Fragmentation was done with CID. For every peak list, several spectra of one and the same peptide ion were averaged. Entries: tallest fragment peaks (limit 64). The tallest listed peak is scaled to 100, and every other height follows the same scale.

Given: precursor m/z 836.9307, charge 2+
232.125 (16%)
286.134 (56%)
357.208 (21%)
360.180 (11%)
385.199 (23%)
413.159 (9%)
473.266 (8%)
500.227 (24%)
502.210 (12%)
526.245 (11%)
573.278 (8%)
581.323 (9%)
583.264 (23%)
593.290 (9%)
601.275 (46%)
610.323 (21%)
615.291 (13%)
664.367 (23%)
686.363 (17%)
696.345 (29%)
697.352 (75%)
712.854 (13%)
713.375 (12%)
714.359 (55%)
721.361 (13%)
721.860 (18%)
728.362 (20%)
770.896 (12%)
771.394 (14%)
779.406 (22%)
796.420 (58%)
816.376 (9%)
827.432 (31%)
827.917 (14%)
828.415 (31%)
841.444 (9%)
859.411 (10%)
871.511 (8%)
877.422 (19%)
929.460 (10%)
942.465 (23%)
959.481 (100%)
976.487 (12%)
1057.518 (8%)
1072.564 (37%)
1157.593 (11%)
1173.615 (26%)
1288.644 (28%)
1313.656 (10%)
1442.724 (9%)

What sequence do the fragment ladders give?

The precursor, m/z 836.9307 with charge state 2+, has neutral mass 1671.847 Da.

y ions read from the C-terminal end; the starting point is water plus a proton (19.018):
y2 232.125: +213.107 = a gap that could be G + R, or N + V
y3 360.180: +128.055 = Q
y4 473.266: +113.086 = L/I
y5 610.323: +137.057 = H
y6 697.352: +87.029 = S
y7 796.420: +99.068 = V
y8 959.481: +163.061 = Y
y9 1072.564: +113.083 = L/I
y10 1173.615: +101.051 = T
y11 1288.644: +115.029 = D
Intact peptide (MH+) less the final y ion: 384.21 = a gap of unknown composition

We read the b series from the N-terminus, starting from a proton (1.007):
b? 286.134: +285.127 = a gap that could be E + R
b? 385.199: +99.065 = V
b? 500.227: +115.028 = D
b? 601.275: +101.048 = T
b? 714.359: +113.084 = L/I
b? 877.422: +163.063 = Y
b? 976.487: +99.065 = V
b? 1313.656: +337.169 = a gap of unknown composition
From the last b ion up to MH+ less water: 341.19 = a gap of unknown composition

Putting the steps together: [285.127]VDTLYVSHLQ[213.107]. This is not a full sequence. L = Leu or Ile.

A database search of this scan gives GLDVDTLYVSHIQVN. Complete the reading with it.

The gap of 285.127 is GLD, calculated 285.132.
The gap of 213.107 is VN, calculated 213.111.
Total: 1671.847 Da calculated, 1671.847 Da from the precursor.

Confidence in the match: near certain, 99%
Interpreted peaks: 959.481 (y8), 697.352 (y6), 796.420 (y7), 286.134 (b3), 714.359 (b7), 601.275 (b6), 1072.564 (y9), 828.415 (precursor-NH3²⁺), 696.345 (b7-H2O), 1288.644 (y11), 1173.615 (y10), 500.227 (b5), 583.264 (b6-H2O), 385.199 (b4), 942.465 (y8-NH3), 610.323 (y5), 357.208 (a4), 877.422 (b8), 721.860 (b13²⁺ M+1), 686.363 (a7), 232.125 (y2), 771.394 (b14²⁺ M+1), 827.917 (precursor-H2O²⁺), 721.361 (b13²⁺), 712.854 (b13-NH3²⁺), 770.896 (b14²⁺), 976.487 (b9), 360.180 (y3), 859.411 (b8-H2O), 1313.656 (b12), 593.290 (y5-NH3), 573.278 (a6), 473.266 (y4)